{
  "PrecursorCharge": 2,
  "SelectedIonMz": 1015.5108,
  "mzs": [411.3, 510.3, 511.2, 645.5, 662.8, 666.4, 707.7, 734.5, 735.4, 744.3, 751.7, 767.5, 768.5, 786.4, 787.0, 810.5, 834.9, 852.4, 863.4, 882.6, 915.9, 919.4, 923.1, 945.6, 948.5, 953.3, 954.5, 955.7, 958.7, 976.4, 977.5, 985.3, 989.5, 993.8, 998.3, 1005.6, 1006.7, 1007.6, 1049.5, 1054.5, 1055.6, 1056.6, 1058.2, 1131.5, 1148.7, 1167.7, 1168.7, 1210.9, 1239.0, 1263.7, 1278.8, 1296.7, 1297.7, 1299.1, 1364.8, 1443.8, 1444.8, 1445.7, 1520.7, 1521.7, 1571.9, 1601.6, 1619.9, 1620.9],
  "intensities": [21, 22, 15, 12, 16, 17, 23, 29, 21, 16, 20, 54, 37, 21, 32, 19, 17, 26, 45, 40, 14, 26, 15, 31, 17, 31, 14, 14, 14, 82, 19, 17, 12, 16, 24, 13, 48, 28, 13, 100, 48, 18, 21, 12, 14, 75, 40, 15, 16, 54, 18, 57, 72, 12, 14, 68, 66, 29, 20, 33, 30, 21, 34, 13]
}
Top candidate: GTNADKFEITADTGVVTYK
Reliability: 0.99
Also possible: none close
Mods: none
Explained intensity: 57%
Cleavages seen: 10 of 18
Annotation: 411.3 (y3), 510.3 (y4), 666.4 (y6), 767.5 (y7), 882.6 (y8), 1054.5 (y10), 1167.7 (y11), 1296.7 (y12), 1443.8 (y13), 1571.9 (y14), 786.4 (y14++), 734.5 (b7), 863.4 (b8), 976.4 (b9), 1148.7 (b11), 1263.7 (b12), 1364.8 (b13), 1520.7 (b15), 1619.9 (b16), 810.5 (b16++), 1131.5 (b11-NH3), 1006.7 (p-H2O++), 977.5 (b9 isotope), 1055.6 (y10 isotope), 1168.7 (y11 isotope), 1444.8 (y13 isotope), 1620.9 (b16 isotope)

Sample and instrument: Species in the dataset: Bathymodiolus thermophilus and Bathymodiolus azoricus. Sample conditions: material: gill tissue. Proteins were digested with trypsin. Fragment masses are of low resolution, good to about 0.5 m/z.